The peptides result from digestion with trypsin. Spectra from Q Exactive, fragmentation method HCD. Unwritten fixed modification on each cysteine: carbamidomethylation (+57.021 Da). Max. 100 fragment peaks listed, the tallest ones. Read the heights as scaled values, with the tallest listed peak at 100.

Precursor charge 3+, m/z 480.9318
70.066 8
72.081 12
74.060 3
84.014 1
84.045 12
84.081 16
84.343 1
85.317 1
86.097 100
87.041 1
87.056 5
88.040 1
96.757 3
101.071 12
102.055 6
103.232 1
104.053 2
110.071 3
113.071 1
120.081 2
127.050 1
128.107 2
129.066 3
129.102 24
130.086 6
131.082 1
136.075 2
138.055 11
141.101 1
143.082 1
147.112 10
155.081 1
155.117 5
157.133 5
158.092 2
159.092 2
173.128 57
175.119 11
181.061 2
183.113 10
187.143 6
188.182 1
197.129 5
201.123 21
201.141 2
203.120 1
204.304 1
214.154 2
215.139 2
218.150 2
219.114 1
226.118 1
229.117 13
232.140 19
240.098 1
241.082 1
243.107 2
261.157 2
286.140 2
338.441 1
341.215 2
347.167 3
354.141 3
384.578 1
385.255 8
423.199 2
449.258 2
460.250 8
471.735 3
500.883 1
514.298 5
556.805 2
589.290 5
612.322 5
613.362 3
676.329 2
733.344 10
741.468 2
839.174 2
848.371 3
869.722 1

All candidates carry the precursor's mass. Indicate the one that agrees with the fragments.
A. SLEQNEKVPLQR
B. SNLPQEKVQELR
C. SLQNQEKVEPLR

Selected: C, SLQNQEKVEPLR. For the b and y ions, the match counts are 2 for A, 1 for B and 7 for C.

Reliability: 99%
Ion assignments: 70.07: Imm-P; 72.08: Imm-V; 84.05: Imm-E-H2O; 84.08: Imm-K-NH3; 86.10: Imm-L/I; 87.06: Imm-N; 101.07: Imm-Q; 102.06: Imm-E; 158.09: y1-NH3; 173.13: a2; 175.12: y1; 183.11: b2-H2O; 201.12: b2; 229.12: VE internal; 243.11: QN internal; 385.26: y3; 514.30: y4; 556.81: y9++; 612.32: y10-NH3++; 613.36: y5; 741.47: y6